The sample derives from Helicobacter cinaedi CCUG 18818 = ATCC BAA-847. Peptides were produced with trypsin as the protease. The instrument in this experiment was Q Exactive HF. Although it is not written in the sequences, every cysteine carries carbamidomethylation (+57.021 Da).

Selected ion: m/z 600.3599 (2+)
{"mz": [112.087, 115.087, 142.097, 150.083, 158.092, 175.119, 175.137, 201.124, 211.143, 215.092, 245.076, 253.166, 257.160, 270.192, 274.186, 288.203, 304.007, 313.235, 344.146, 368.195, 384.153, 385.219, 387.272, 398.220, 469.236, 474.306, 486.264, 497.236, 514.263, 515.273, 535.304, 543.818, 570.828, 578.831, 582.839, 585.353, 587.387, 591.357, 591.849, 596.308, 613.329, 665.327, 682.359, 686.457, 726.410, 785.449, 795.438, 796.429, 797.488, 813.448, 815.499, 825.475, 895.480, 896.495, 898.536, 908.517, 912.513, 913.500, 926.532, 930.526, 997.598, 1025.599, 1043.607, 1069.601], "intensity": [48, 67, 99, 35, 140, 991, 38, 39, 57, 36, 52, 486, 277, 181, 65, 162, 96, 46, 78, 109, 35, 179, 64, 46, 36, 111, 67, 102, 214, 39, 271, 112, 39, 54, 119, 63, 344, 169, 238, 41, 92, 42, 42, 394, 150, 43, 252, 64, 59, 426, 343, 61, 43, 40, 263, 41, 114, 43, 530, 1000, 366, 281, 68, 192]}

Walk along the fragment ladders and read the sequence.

Taking the precursor at m/z 600.3599 with its charge of 2+, we get a neutral mass of 1198.705 Da.

The y series goes from the C-terminus, and its starting value is water plus a proton (19.018):
y1 175.119: +156.101 = R
y2 274.186: +99.067 = V
y3 387.272: +113.086 = L/I
y4 474.306: +87.034 = S
y5 587.387: +113.081 = L/I
y6 686.457: +99.070 = V
y7 815.499: +129.042 = E
y8 930.526: +115.027 = D
End of the y ladder to MH+: 269.19 = a gap consistent with L/I + R

b series, read from the N-terminus, starting from a proton (1.007):
b2 270.192: +269.185 = a gap consistent with L/I + R
b3 385.219: +115.027 = D
b4 514.263: +129.044 = E
b5 613.329: +99.066 = V
b6 726.410: +113.081 = L/I
b7 813.448: +87.038 = S
b8 926.532: +113.084 = L/I
b9 1025.599: +99.067 = V
From the end of the b ladder to the whole peptide (MH+, less water): 156.10 = R

Partial sequence: <269.185>DEVLSLVR. L = Leu or Ile.

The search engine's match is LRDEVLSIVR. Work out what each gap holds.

LR accounts for the 269.185 gap (calc. 269.185).
Calculated mass 1198.703 Da; observed 1198.705 Da.

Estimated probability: 0.99
What each peak is:
175.119: y1
274.186: y2
387.272: y3
474.306: y4
587.387: y5
686.457: y6
815.499: y7
930.526: y8
543.818: y9^2
270.192: b2
385.219: b3
514.263: b4
613.329: b5
726.410: b6
813.448: b7
926.532: b8
1025.599: b9
158.092: y1-NH3
257.160: y2-NH3
797.488: y7-H2O
912.513: y8-H2O
913.500: y8-NH3
1069.601: y9-NH3
535.304: y9-NH3^2
253.166: b2-NH3
368.195: b3-NH3
497.236: b4-NH3
596.308: b5-NH3
795.438: b7-H2O
398.220: b7-H2O^2
908.517: b8-H2O
486.264: a4
785.449: a7
898.536: a8
997.598: a9
591.357: precursor-H2O^2
591.849: precursor-NH3^2
201.124: internal LS
245.076: internal DE
344.146: internal DEV
112.087: immonium R-NH3